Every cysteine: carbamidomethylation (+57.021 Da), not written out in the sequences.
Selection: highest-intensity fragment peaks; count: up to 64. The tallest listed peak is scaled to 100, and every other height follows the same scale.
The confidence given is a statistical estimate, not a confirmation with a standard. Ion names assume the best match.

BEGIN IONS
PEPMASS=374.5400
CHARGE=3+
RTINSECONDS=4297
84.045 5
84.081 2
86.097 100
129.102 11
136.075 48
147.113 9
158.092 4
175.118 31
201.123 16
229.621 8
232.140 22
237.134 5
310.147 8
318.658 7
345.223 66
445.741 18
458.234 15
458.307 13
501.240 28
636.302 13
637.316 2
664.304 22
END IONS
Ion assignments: 175.118 y1, 232.140 y2, 345.223 y3, 458.307 y4, 501.240 b4, 664.304 b5, 445.741 b7++, 158.092 y1-NH3, 84.045 imm E-H2O, 86.097 imm L/I, 136.075 imm Y
Top candidate: SREQYLLGR, 0.99
Monoisotopic mass: 1120.5989 Da
Share of listed intensity explained: 79%
Cleavages seen: 5 of 8
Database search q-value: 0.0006
Protein match: Ribosomal RNA large subunit methyltransferase E (rlmE, Q88DV0)
Taxon: Pseudomonas putida
Measured neutral mass: 1120.598 Da

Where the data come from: The sample material stems from Pseudomonas putida KT2440. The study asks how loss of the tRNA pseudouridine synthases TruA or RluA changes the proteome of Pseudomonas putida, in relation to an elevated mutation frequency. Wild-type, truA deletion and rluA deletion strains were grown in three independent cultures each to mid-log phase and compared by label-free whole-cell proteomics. Sample details: strain: PaW85 (KT2440 isogenic); material: whole cells; genotype: rluA deletion; medium: M9 glucose + casamino acids; time: mid-log phase. Enzyme: trypsin. The instrument was LTQ Orbitrap XL.